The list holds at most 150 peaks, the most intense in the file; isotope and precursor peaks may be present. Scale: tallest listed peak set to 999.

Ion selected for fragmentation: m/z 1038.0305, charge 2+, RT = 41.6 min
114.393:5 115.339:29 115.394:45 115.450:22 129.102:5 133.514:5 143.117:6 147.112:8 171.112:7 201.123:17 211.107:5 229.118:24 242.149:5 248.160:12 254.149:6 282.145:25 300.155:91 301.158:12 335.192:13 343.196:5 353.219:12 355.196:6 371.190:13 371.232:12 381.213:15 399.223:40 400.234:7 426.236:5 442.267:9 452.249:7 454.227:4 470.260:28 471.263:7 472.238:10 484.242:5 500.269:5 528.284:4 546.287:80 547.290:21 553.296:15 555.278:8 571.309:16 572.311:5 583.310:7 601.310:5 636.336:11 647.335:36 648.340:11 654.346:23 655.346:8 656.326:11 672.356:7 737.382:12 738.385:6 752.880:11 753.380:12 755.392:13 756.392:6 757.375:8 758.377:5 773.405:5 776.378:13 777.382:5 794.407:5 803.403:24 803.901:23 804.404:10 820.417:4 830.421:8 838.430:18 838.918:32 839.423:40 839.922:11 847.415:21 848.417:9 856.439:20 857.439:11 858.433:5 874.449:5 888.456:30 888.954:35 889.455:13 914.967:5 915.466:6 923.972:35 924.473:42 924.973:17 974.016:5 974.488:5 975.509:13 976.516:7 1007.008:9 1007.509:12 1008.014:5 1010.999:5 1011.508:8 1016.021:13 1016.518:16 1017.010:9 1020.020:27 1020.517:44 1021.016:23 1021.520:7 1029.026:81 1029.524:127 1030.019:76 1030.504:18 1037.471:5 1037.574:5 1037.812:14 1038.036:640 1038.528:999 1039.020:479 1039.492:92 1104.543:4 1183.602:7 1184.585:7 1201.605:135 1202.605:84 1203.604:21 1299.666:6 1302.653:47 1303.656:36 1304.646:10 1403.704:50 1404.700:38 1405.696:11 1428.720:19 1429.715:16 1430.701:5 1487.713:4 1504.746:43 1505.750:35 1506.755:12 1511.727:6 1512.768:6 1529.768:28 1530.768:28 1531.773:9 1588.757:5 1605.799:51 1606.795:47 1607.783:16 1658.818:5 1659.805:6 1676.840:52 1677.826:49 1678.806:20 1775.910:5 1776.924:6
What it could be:
1. EVAVATTTTPEKAETPNSTK (prob. 99%)
Modified residues: none
Monoisotopic mass: 2074.0430 Da
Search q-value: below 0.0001
Source protein: Transcription termination factor Rho (rho, A0AAQ0RRM6)
Residues: 128-147
Measured neutral mass: 2074.046 Da
Order not fixed by the main ion series: E1-V2, P16-N17
Marked peaks:
| m/z | ion |
|---|---|
| 147.112 | y1 |
| 248.160 | y2 |
| 335.192 | y3 |
| 546.287 | y5 |
| 647.335 | y6 |
| 776.378 | y7 |
| 847.415 | y8 |
| 975.509 | y9 |
| 1104.543 | y10 |
| 1201.605 | y11 |
| 601.310 | y11^2 |
| 1302.653 | y12 |
| 1403.704 | y13 |
| 1504.746 | y14 |
| 752.880 | y14^2 |
| 1605.799 | y15 |
| 803.403 | y15^2 |
| 1676.840 | y16 |
| 838.918 | y16^2 |
| 1775.910 | y17 |
| 888.456 | y17^2 |
| 923.972 | y18^2 |
| 229.118 | b2 |
| 300.155 | b3 |
| 399.223 | b4 |
| 470.260 | b5 |
| 571.309 | b6 |
| 672.356 | b7 |
| 773.405 | b8 |
| 874.449 | b9 |
| 1299.666 | b13 |
| 1428.720 | b14 |
| 1529.768 | b15 |
| 129.102 | y1-H2O |
| 1183.602 | y11-H2O |
| 1184.585 | y11-NH3 |
| 1487.713 | y14-NH3 |
| 1588.757 | y15-NH3 |
| 1658.818 | y16-H2O |
| 914.967 | y18-H2O^2 |
| 211.107 | b2-H2O |
| 282.145 | b3-H2O |
| 381.213 | b4-H2O |
| 452.249 | b5-H2O |
| 553.296 | b6-H2O |
| 654.346 | b7-H2O |
| 755.392 | b8-H2O |
| 856.439 | b9-H2O |
| 201.123 | a2 |
| 442.267 | a5 |
| 1029.026 | precursor-H2O^2 |
| 1029.524 | precursor-NH3^2 |
| 143.117 | internal VA-CO |
| 171.112 | internal VA |
| 242.149 | internal AVA |
| 343.196 | internal AVAT |
| 355.196 | internal PEK |
| 426.236 | internal PEKA |
| 555.278 | internal PEKAE |
| 656.326 | internal PEKAET |
| 301.158 | b3 iso1 |
| 471.263 | b5 iso1 |
| 547.290 | y5 iso1 |
| 572.311 | b6 iso1 |
| 648.340 | y6 iso1 |
| 655.346 | b7-H2O iso1 |
| 753.380 | y14^2 iso1 |
| 756.392 | b8-H2O iso1 |
| 777.382 | y7 iso1 |
| 803.901 | y15^2 iso1 |
| 804.404 | y15^2 iso2 |
| 839.423 | y16^2 iso1 |
| 839.922 | y16^2 iso2 |
| 848.417 | y8 iso1 |
| 857.439 | b9-H2O iso1 |
| 888.954 | y17^2 iso1 |
| 889.455 | y17^2 iso2 |
| 915.466 | y18-H2O^2 iso1 |
| 924.473 | y18^2 iso1 |
| 924.973 | y18^2 iso2 |
| 976.516 | y9 iso1 |
| 1030.019 | precursor-NH3^2 iso1 |
| 1202.605 | y11 iso1 |
| 1203.604 | y11 iso2 |
| 1303.656 | y12 iso1 |
| 1404.700 | y13 iso1 |
| 1405.696 | y13 iso2 |
| 1429.715 | b14 iso1 |
| 1505.750 | y14 iso1 |
| 1506.755 | y14 iso2 |
| 1530.768 | b15 iso1 |
| 1531.773 | b15 iso2 |
| 1606.795 | y15 iso1 |
| 1776.924 | y17 iso1 |

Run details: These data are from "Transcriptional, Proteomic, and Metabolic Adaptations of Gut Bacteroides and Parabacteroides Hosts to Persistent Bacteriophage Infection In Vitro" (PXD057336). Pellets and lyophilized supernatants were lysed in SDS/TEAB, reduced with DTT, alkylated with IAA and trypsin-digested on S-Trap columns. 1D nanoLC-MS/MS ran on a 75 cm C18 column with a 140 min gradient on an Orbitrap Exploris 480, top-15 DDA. Cleavage enzyme: trypsin. The peptide ions were fragmented by HCD; the mass spectrometer was Orbitrap Exploris 480.